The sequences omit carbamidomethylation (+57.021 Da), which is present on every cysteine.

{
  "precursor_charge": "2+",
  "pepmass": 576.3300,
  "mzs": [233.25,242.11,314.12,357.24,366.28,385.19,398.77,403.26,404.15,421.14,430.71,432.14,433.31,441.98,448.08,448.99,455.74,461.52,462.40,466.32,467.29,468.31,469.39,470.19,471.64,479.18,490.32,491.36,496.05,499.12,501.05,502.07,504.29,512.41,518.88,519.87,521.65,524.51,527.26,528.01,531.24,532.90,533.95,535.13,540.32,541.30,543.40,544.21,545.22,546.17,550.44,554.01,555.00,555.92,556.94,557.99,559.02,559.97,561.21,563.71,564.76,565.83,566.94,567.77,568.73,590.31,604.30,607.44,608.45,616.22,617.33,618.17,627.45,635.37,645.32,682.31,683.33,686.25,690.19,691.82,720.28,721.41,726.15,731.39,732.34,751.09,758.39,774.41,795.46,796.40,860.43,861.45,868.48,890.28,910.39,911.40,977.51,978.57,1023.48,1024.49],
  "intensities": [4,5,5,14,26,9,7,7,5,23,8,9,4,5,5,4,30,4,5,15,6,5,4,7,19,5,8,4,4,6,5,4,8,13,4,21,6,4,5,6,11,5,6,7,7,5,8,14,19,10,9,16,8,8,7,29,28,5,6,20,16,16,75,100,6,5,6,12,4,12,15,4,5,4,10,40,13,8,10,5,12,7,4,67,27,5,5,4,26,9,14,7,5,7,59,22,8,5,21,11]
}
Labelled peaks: b(2) (242.11), b(3) (357.24), y(3) (432.14), y(7)²⁺ (455.74), b(4) (470.19), y(8)²⁺ (519.87), y(4)-H2O (527.26), y(4) (545.22), prec-H2O²⁺ (566.94), b(5)-NH3 (590.31), b(5) (607.44), b(5) isotope (608.45), y(5) (682.31), y(5) isotope (683.33), b(6) (720.28), b(6) isotope (721.41), y(6) (795.46), y(6) isotope (796.40), y(7) (910.39), y(7) isotope (911.40), b(8) (977.51), b(8) isotope (978.57)
Interpretation: LKDLHLQER
Confidence in the match: confident, 99%
Mods: none
Calculated mass: 1150.6459 Da
Share of listed intensity explained: 32%
Source protein: Uncharacterized protein (CHLRE_04g217914v5, A0A2K3DTF4)
Taxon: Chlamydomonas reinhardtii
Residues whose order the peaks leave open: Q7-E8

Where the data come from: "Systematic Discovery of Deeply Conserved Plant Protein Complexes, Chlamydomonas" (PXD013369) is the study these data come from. The specimen is from Chlamydomonas reinhardtii. Experimental condition: run type: fraction series; strain: UTEX 2337 (cell wall-less); material: whole cells; extract: nuclear extract (CelLytic PN kit); method: size exclusion fractionation (BioSep-SEC-s4000), Orbitrap Fusion; fraction: 14. Peptides were generated by digestion with trypsin. Fragment masses are of low resolution, good to about 0.5 m/z.